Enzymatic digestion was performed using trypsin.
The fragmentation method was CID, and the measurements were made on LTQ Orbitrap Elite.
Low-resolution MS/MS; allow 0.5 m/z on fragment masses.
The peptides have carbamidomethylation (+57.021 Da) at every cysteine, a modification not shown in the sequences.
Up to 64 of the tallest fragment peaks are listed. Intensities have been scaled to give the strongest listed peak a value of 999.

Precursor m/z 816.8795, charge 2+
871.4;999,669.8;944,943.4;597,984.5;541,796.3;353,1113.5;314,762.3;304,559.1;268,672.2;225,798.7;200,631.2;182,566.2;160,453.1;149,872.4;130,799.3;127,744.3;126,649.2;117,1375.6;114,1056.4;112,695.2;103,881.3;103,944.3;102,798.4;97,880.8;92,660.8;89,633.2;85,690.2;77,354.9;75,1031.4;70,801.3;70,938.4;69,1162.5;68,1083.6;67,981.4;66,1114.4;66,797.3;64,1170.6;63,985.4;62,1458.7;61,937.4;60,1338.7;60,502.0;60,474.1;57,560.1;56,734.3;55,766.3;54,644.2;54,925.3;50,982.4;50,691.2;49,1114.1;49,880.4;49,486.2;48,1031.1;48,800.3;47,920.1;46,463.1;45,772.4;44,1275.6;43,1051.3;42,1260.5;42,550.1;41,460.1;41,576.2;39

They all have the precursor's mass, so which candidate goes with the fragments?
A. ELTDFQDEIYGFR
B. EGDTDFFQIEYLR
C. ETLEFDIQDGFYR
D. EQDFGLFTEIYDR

Which one? D, EQDFGLFTEIYDR. Matching the b and y ions to the spectrum gives 2 for A, 1 for B, 1 for C and 13 for D.

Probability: 99%
Annotation: b3-H2O (354.9), y3 (453.1), b4-H2O (502.0), b5-H2O (559.1), y4 (566.2), y10²⁺ (631.2), b6-H2O (672.2), b6 (690.2), y5 (695.2), y6 (796.3), y6 iso1 (797.3), y7-H2O (925.3), b8 (938.4), y7 (943.4), y7 iso1 (944.3), y8 (1056.4), y9 (1113.5), b10-H2O (1162.5), y10 (1260.5), y11 (1375.6)